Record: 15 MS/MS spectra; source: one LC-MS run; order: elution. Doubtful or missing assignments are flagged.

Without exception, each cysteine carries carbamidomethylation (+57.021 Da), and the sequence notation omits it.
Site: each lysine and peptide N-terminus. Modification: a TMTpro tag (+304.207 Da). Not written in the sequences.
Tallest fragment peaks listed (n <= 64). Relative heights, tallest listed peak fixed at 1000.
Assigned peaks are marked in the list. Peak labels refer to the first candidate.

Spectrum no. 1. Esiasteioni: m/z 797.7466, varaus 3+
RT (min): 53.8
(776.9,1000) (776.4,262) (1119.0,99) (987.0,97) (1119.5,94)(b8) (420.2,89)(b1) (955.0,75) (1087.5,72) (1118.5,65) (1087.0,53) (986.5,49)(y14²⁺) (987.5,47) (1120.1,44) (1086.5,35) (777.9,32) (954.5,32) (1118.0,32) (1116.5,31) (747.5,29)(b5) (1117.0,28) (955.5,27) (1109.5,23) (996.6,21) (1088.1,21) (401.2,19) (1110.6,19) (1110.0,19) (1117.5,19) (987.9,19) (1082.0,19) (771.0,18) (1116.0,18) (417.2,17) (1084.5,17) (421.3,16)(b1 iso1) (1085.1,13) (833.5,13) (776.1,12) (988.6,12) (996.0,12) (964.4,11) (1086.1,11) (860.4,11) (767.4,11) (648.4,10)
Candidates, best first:
1) N(+0.98)GGNVLQMM(+15.99)YEKPER - about even
2) N(+0.98)GGNVLQM(+15.99)MYEKPER - less likely
Measured neutral mass: 2390.218 Da

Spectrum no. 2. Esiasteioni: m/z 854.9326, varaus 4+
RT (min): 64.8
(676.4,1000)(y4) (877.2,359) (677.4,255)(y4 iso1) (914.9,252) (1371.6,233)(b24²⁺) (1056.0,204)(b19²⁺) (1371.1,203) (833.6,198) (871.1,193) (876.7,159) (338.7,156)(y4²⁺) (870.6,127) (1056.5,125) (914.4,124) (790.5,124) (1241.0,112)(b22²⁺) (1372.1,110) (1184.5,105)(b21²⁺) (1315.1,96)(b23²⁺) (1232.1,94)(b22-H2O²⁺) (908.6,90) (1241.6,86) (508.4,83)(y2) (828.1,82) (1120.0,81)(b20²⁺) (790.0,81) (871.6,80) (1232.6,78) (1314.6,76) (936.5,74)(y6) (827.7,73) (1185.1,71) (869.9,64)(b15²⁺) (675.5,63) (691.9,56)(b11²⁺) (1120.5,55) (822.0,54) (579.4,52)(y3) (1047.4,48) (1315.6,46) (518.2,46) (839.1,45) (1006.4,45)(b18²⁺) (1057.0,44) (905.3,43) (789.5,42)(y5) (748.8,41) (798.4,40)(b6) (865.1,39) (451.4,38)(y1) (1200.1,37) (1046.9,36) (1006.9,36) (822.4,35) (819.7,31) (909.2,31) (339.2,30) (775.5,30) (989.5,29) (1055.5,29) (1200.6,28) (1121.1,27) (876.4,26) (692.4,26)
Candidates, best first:
1) GGPPGQFHDNANGGQN(+0.98)GTVQEIM(+15.99)IPAGK - more likely than not
2) GGPPGQFHDNAN(+0.98)GGQNGTVQEIM(+15.99)IPAGK - less likely
3) GGPPGQFHDNANGGQ(+0.98)NGTVQEIM(+15.99)IPAGK - less likely
Measured neutral mass: 3415.701 Da

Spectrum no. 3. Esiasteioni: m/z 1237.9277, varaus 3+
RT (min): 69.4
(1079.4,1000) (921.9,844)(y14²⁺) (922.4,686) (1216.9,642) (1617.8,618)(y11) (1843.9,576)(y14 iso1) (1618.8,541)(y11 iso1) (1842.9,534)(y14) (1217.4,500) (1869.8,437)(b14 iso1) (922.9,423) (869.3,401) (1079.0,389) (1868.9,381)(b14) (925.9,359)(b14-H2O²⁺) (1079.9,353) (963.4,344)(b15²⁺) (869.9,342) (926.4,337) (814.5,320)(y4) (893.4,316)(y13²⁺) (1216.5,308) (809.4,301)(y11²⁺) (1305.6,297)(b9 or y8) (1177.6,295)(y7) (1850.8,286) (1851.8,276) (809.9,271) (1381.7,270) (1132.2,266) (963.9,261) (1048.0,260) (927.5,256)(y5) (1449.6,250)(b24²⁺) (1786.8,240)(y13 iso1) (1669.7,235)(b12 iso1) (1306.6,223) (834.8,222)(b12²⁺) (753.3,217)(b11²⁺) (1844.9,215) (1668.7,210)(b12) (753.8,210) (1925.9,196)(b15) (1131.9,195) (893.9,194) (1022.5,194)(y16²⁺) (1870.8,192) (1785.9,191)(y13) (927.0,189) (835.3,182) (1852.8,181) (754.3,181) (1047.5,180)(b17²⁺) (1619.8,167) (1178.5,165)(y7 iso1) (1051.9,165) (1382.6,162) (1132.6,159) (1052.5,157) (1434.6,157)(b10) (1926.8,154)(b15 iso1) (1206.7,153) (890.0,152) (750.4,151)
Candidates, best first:
1) NSMHVDMADEAYSIGPAPSQQSYLSM(+15.99)EK with an M+1 precursor - more likely than not
Measured neutral mass: 3710.761 Da (M+1 peak)

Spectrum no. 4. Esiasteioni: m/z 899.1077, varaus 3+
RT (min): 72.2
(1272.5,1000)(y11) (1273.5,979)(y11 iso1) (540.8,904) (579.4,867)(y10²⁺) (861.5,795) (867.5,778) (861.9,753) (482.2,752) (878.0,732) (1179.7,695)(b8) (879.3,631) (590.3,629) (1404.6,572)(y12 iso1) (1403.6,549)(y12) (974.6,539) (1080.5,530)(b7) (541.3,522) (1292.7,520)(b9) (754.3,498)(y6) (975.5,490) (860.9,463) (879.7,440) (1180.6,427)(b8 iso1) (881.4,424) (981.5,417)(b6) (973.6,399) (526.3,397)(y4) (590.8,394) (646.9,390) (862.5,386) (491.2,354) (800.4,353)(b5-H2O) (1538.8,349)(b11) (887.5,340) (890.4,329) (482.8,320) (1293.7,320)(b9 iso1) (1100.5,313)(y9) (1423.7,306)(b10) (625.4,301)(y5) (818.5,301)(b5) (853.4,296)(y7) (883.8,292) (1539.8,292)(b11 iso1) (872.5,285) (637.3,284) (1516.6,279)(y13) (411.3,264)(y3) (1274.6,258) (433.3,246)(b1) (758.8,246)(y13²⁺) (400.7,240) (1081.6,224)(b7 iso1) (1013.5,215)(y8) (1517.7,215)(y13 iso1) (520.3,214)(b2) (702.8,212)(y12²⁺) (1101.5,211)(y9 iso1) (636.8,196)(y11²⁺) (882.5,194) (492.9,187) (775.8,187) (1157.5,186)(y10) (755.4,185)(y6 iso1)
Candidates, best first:
1) QSPNSYVVIMN(+0.98)GSCVEVDVHR - almost certain
Elemental formula: C108[13C]7H184N30[15N]2O38S2
Error: -2.0 ppm
Measured neutral mass: 2694.301 Da

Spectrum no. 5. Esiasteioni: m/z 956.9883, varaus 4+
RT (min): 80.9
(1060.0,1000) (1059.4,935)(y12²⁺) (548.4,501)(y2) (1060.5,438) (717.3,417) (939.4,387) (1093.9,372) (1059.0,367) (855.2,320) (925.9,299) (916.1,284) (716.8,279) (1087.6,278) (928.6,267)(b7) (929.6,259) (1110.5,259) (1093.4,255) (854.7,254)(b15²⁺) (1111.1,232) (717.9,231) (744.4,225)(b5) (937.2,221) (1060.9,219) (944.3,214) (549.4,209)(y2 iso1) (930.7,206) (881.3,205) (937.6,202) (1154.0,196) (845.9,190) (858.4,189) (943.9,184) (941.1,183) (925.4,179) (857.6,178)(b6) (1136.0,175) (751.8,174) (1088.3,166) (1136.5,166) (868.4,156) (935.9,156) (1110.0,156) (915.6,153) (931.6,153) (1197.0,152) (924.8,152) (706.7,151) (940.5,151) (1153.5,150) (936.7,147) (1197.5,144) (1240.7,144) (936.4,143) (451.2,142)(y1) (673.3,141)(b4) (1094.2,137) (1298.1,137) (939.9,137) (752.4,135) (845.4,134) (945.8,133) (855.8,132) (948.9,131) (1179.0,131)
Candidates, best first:
1) LAALALASSENSSSTPEECEEM(+15.99)SEKPK with an M+1 precursor - almost certain
Elemental formula: C142[13C]21H270N34[15N]6O59S2
Measured neutral mass: 3823.924 Da (M+1 peak)

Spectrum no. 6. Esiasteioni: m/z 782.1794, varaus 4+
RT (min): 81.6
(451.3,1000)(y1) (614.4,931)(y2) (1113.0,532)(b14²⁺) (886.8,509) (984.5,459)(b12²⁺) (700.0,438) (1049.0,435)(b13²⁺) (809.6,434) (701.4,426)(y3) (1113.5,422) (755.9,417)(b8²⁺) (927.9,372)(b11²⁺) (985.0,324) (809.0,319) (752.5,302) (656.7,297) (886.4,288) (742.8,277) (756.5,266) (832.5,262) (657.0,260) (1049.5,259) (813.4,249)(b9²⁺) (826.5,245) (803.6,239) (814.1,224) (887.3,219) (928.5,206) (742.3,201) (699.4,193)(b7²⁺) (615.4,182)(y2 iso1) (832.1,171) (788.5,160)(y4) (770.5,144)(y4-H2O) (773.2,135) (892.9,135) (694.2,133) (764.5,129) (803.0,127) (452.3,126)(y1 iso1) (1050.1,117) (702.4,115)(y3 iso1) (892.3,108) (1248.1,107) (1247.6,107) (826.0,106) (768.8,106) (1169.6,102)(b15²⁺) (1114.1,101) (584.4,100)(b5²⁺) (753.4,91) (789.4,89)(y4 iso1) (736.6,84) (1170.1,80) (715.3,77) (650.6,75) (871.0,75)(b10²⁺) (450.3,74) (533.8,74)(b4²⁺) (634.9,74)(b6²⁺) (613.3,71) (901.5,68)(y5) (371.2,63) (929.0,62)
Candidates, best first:
1) SKELTTEIDN(+0.98)NIEQISSYK - more likely than not
2) SKELTTEIDNN(+0.98)IEQISSYK - less likely
Measured neutral mass: 3124.688 Da

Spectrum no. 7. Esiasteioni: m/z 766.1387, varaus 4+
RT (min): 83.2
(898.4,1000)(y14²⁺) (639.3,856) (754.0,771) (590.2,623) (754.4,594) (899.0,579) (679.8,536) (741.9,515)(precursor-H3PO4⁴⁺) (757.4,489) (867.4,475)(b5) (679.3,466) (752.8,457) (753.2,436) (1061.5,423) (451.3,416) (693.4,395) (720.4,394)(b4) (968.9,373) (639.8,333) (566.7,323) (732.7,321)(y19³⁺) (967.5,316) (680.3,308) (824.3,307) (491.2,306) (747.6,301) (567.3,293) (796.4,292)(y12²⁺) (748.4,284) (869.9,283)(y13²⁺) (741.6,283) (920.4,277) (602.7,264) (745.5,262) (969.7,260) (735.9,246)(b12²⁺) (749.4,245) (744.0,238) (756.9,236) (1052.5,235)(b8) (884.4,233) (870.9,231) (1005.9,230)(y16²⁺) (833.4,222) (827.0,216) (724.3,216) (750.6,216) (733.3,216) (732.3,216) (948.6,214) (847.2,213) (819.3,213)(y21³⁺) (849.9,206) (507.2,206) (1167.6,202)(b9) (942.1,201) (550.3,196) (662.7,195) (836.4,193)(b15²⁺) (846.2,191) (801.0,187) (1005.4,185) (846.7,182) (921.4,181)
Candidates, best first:
1) QSSIFGGADVGFSGGIPS(+79.97)PDKGHR - highly likely
Elemental formula: C119[13C]14H208N33[15N]4O43P
Error: -1.9 ppm
Measured neutral mass: 3060.526 Da

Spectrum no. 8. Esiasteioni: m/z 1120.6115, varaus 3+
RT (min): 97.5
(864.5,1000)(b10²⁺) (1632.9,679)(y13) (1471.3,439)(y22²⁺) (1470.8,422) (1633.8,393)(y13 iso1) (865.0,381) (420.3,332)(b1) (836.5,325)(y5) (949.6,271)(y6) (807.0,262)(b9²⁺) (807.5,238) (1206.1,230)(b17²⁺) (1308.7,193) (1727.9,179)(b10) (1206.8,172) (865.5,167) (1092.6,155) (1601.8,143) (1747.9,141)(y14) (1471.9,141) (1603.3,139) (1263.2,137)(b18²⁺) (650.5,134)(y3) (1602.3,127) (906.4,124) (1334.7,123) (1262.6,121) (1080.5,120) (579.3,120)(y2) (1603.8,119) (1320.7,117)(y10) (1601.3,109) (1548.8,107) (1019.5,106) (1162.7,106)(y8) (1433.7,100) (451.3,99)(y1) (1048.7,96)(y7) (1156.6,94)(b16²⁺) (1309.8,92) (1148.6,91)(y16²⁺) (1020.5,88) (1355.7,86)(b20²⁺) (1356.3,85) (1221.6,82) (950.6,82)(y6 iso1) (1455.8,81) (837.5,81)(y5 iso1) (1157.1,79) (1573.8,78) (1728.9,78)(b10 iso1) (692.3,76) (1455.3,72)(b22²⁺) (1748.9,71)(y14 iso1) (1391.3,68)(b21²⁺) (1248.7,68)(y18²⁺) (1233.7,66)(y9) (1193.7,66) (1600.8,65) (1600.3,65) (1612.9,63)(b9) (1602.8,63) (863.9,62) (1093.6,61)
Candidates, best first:
1) N(+0.98)GFIQSLKDDPSQSANVLGEAQK - highly likely
2) NGFIQ(+0.98)SLKDDPSQSANVLGEAQK - less likely
Elemental formula: C128[13C]21H242N32[15N]6O48
Error: -1.9 ppm
Measured neutral mass: 3358.813 Da

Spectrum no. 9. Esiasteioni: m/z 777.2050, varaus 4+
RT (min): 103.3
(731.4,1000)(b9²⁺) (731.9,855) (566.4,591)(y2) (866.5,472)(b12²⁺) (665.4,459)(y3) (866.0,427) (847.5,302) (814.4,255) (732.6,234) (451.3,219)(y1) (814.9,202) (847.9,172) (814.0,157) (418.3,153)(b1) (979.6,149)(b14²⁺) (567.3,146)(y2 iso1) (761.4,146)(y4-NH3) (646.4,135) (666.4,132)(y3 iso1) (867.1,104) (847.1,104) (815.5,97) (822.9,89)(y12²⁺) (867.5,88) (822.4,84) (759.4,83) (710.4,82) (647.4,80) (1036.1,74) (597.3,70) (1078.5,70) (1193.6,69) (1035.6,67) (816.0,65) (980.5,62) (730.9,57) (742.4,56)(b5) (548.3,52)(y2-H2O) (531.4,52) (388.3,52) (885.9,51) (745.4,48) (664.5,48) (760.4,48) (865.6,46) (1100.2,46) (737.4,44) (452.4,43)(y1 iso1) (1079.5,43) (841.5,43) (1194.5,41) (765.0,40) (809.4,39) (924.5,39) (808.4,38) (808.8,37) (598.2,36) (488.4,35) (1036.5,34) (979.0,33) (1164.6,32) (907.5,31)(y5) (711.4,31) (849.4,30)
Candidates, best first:
1) IPGGLSEAKPATPEIQEIVDK with an M+1 precursor - highly likely
Elemental formula: C121[13C]21H237N27[15N]6O42
Measured neutral mass: 3104.791 Da (M+1 peak)

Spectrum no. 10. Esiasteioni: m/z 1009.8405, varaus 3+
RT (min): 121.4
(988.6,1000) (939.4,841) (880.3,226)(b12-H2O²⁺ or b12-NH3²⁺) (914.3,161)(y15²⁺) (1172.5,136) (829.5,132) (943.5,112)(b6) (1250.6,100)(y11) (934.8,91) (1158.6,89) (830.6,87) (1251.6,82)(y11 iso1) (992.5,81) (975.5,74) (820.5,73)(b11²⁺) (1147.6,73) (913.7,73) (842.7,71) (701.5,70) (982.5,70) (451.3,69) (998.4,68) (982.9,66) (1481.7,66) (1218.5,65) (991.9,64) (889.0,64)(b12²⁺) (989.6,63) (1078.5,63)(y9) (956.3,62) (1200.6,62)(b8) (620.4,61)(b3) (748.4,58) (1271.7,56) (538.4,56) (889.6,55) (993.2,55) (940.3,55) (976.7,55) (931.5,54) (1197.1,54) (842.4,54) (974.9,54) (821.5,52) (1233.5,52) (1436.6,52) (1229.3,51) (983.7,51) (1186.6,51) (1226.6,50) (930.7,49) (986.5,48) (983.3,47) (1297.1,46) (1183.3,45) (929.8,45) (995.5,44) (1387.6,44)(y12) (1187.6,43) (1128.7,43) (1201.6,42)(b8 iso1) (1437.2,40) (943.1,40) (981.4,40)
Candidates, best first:
1) TLTPIIQEYFEHGDTNEVAEM(+15.99)LR with an M+1 precursor - more likely than not
Measured neutral mass: 3026.500 Da (M+1 peak)

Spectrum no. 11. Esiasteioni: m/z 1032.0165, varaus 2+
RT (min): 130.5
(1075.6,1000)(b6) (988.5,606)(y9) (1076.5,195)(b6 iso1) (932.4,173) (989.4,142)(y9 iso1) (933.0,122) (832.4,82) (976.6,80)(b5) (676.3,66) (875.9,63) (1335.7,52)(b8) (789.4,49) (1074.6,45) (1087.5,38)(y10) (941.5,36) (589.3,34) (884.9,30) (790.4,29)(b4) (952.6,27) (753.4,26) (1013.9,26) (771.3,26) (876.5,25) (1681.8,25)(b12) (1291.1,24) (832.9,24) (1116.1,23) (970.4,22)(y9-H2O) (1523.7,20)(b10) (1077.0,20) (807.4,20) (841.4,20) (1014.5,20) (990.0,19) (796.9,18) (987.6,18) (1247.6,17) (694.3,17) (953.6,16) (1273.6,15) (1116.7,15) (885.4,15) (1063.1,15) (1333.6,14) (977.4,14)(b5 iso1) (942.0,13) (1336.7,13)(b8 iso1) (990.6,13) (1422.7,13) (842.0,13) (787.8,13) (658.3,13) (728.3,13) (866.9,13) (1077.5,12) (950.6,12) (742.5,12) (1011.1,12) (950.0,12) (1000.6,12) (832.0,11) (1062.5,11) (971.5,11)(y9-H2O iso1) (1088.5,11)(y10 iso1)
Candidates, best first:
1) LDQEWVPYSTSASLY - almost certain
Elemental formula: C89[13C]7H140N18[15N]2O30
Error: -1.7 ppm
Measured neutral mass: 2062.018 Da

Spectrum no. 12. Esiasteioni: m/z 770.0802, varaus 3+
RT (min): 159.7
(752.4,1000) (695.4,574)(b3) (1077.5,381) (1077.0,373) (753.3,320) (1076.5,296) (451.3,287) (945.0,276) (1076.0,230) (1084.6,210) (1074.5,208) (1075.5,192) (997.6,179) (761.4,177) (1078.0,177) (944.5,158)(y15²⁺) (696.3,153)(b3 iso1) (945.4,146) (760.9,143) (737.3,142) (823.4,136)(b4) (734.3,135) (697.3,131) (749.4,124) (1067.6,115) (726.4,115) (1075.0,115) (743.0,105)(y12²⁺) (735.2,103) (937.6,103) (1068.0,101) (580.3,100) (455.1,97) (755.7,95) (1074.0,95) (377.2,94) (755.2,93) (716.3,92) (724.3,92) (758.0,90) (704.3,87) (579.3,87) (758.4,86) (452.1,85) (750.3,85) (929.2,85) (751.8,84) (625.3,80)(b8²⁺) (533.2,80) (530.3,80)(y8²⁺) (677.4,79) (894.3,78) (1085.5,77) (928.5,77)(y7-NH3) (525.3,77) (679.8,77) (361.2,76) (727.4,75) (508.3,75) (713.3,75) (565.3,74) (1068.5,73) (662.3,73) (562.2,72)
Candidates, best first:
1) DFQQLLAELEQEVERR with an M+1 precursor - more likely than not
Measured neutral mass: 2307.219 Da (M+1 peak)

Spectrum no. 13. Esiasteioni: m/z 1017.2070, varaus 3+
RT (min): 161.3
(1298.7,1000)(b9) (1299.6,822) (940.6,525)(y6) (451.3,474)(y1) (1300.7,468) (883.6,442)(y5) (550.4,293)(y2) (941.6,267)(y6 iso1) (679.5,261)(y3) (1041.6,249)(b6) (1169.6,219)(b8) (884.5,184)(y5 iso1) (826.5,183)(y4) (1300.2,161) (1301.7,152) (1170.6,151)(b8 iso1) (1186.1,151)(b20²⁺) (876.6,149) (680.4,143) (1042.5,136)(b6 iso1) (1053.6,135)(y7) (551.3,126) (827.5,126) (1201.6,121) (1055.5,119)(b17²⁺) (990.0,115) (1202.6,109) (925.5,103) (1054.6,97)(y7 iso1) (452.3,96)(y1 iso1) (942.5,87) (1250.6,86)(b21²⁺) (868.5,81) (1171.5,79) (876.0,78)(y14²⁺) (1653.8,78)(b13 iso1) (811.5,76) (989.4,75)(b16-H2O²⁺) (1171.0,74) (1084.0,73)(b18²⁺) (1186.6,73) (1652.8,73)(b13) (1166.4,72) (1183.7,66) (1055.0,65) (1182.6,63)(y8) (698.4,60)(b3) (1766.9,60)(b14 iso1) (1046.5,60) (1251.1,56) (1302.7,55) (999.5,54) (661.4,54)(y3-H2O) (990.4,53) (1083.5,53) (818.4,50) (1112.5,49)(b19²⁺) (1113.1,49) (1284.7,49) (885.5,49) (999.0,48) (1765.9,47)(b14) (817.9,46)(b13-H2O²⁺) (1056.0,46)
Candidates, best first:
1) VFM(+15.99)EDVGAEPGSILTELGGFEVK with an M+1 precursor - almost certain
Elemental formula: C125[13C]14H220N26[15N]4O43S
Measured neutral mass: 3048.599 Da (M+1 peak)

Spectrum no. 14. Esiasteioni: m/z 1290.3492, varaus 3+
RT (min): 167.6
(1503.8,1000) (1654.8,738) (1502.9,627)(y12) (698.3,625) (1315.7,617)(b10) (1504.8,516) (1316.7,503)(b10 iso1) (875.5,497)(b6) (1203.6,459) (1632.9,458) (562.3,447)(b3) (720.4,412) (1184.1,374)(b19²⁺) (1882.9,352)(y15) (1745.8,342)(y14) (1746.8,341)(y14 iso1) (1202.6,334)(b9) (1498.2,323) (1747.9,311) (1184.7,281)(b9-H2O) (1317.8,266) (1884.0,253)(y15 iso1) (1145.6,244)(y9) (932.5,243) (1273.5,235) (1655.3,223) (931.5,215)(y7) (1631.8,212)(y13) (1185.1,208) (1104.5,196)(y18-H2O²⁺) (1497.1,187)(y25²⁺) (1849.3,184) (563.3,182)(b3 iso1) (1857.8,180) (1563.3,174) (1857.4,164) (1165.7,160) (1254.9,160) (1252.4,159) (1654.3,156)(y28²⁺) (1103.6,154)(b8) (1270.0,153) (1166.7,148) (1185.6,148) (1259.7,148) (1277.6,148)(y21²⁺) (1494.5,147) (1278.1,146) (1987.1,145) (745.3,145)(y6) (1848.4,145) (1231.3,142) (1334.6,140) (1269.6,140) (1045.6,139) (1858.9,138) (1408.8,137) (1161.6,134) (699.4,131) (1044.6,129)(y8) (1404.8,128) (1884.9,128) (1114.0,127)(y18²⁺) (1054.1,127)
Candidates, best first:
1) GSIPTDVEVLPTETEIHNEPFLTLWLTQVER with an M+1 precursor - about even
2) GSIPTDVEVLPTETEIHN(+0.98)EPFLTLWLTQVER - less likely
Measured neutral mass: 3868.026 Da (M+1 peak)

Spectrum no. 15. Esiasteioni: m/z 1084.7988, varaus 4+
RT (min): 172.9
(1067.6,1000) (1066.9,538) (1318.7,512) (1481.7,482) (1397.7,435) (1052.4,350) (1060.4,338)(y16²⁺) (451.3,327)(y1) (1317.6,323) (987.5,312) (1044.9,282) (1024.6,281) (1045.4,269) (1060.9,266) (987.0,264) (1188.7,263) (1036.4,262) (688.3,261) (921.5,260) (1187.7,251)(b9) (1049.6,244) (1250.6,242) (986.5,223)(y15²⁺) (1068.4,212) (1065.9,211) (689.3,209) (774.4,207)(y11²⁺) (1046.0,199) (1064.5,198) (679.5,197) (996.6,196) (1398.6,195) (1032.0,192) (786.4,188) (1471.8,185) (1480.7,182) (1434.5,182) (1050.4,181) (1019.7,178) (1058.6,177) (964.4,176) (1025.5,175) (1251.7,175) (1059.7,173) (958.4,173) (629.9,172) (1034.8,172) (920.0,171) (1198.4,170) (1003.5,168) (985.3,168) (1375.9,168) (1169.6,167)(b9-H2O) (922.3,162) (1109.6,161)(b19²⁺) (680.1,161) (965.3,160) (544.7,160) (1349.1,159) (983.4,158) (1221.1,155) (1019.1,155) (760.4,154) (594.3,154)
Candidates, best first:
1) DVAQEALGVAVIGIDEGQFFPDIVEFCEAM(+15.99)ANAGK with an M+1 precursor - about even
Measured neutral mass: 4335.166 Da (M+1 peak)

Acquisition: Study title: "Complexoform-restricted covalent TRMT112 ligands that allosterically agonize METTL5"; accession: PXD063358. The specimen is from Homo sapiens. Chemical proteomic (activity-based protein profiling) study of bicyclopyrrolidine acrylamide stereoprobes to find proteins they engage stereoselectively in human cancer cells, leading to a TRMT112 ligand that acts only in the METTL5 complex. These runs are fractions of one TMT multiplex from protein-directed ABPP in Ramos cells pretreated with non-alkyne competitors or DMSO and then with stereomatched alkyne probes. Digested with trypsin. The technique used to fragment the peptides was CID. Fragment masses are of low resolution, good to about 0.5 m/z.